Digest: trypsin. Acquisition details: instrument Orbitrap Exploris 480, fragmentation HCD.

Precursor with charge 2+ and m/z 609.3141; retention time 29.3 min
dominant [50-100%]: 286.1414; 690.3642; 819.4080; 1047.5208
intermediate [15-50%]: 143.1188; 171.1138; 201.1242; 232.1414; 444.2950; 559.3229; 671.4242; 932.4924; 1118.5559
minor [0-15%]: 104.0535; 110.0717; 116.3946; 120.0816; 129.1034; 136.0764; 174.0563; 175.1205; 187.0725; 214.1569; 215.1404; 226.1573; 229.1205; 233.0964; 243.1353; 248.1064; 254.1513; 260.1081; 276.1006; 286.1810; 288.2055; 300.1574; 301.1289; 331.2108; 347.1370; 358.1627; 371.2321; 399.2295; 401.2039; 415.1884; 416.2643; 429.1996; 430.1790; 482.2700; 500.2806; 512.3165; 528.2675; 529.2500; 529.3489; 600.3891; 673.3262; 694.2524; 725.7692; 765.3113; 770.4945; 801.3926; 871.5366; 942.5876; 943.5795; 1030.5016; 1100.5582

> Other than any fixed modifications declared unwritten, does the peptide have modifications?
Negative.

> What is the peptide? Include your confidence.
VADLEMDLVGR, 0.90

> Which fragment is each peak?
175.1205 = y1+ +R, 232.1414 = y2+ +G, 331.2108 = y3+ +V, 444.2950 = y4+ +L, 559.3229 = y5+ +D, 690.3642 = y6+ +M, 819.4080 = y7+ +E, 932.4924 = y8+ +L, 1047.5208 = y9+ +D, 1118.5559 = y10+ +A, 171.1138 = b2+ +VA, 286.1414 = b3+ +D, 399.2295 = b4+ +L, 528.2675 = b5+ +E, 801.3926 = y7-H2O+, 401.2039 = y7-H2O++, 1030.5016 = y9-NH3+, 143.1188 = a2+, 371.2321 = a4+, 187.0725 = int. AD, 201.1242 = int. DL-CO, 215.1404 = int. LE-CO, 229.1205 = int. DL, 243.1353 = int. LE, 300.1574 = int. ADL, 358.1627 = int. DLE, 429.1996 = int. ADLE, 104.0535 = M immonium

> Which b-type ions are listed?
b2, b3, b4 and b5.

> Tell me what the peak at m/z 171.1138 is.
The peak at m/z 171.1138 comes from b2+, that is, the first 2 residues (VA), charge 1+.

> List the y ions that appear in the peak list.
y1, y2, y3, y4, y5, y6, y7, y8, y9 and y10.